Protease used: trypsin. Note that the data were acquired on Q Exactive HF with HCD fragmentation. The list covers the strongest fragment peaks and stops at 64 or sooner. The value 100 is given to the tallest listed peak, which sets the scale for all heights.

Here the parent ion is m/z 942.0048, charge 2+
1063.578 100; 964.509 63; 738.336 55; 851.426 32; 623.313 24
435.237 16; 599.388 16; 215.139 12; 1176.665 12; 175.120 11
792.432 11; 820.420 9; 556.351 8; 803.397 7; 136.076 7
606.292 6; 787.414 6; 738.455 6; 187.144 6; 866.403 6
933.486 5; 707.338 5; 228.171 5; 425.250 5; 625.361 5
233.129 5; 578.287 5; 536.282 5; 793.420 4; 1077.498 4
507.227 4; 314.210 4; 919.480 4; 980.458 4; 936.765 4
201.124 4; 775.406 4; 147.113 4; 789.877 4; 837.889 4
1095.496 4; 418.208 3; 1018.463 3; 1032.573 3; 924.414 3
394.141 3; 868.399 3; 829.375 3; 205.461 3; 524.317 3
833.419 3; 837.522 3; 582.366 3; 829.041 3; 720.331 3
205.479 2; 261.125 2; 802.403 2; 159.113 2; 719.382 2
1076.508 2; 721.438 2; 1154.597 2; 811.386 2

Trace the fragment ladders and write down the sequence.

The neutral mass is 1881.995 Da for the 2+ precursor at m/z 942.0048.

y-ion series, C-terminus onward, starting at 19.018 (water plus a proton):
y1 175.120: +156.102 = R
y3 435.237: +260.117 = possibly L/I + M(+15.99), or P + Y (order not shown)
y4 536.282: +101.045 = T
y5 623.313: +87.031 = S
y6 738.336: +115.023 = D
y7 851.426: +113.090 = L/I
y8 964.509: +113.083 = L/I
y9 1063.578: +99.069 = V
y10 1176.665: +113.087 = L/I
Last y ion to whole peptide (MH+): 706.34 = a gap (residues unknown)

Start at 1.007 (a proton) and follow the b series from the N-terminus:
b2 215.139: +214.132 = possibly L/I + T (order not shown)
b3 314.210: +99.071 = V
b5 556.351: +242.141 = possibly E + L/I, or K + N (order not shown)
b6 707.338: +150.987 = C(+47.98)
b7 820.420: +113.082 = L/I
b8 919.480: +99.060 = V
b9 1032.573: +113.093 = L/I

What the steps support is <214.132>V<242.141>C[+47.9847]LVLLDST<260.117>R; they leave the rest open. Any L could be I.

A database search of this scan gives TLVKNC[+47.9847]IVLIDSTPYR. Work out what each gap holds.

214.132 = TL (calculated 214.132)
242.141 = KN (calculated 242.138)
260.117 = PY (calculated 260.116)
Total: 1881.987 Da calculated, 1881.995 Da from the precursor.

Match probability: 0.85
Peak identities:
- y9+, 1063.578
- y8+, 964.509
- y6+, 738.336
- y7+, 851.426
- y5+, 623.313
- y3+, 435.237
- b2+, 215.139
- y10+, 1176.665
- y1+, 175.120
- a7+, 792.432
- b7+, 820.420
- b5+, 556.351
- b7-NH3+, 803.397
- imm Y, 136.076
- y5-NH3+, 606.292
- a2+, 187.144
- precursor-NH3++, 933.486
- b6+, 707.338
- VK internal, 228.171
- PY-CO internal, 233.129
- y4+, 536.282
- b3+, 314.210
- b8+, 919.480
- y3-NH3+, 418.208
- b9+, 1032.573
- KNC[+47.9847] internal, 394.141
- y7-H2O+, 833.419
- y6-H2O+, 720.331
- PY internal, 261.125
- b7-H2O+, 802.403